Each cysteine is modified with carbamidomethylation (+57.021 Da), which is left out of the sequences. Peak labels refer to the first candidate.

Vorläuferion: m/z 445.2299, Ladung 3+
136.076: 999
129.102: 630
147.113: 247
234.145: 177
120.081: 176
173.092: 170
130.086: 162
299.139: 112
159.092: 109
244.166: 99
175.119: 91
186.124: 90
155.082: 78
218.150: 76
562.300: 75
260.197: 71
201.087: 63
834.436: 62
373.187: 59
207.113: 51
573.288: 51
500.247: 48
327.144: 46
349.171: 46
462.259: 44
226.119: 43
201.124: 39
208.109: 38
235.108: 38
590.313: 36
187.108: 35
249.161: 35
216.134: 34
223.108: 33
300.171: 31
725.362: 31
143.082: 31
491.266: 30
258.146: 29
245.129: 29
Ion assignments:
- y1 +K, 147.113
- y2 +S, 234.145
- y3 +D, 349.171
- y4 +L, 462.259
- y5 +Q, 590.313
- y7 +PF, 834.436
- b2 +AE, 201.087
- b5 +GKN, 500.247
- y1-H2O, 129.102
- y1-NH3, 130.086
- y2-H2O, 216.134
- y5-NH3, 573.288
- a2, 173.092
- int(PFQ), 373.187
- imm. F, 120.081
What it could be:
1. AEGKNPFQLDSK (99%)
Formula: C58H92N16O20
Explained intensity: 46%
Backbone bonds with an ion: 7 of 11
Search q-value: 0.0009
Protein: Pyruvate-ferredoxin oxidoreductase (TDE_2198, Q73KL9)
Location: 1140-1151
Protein's organism: Treponema denticola
Measured neutral mass: 1332.668 Da

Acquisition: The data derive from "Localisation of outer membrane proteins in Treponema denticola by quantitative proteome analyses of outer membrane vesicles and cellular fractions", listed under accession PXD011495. Sampled organism(s): Treponema denticola ATCC 35405. Conditions of this sample: strain: ATCC 35405. Digestion enzyme: trypsin. Data were collected with HCD fragmentation on Q Exactive.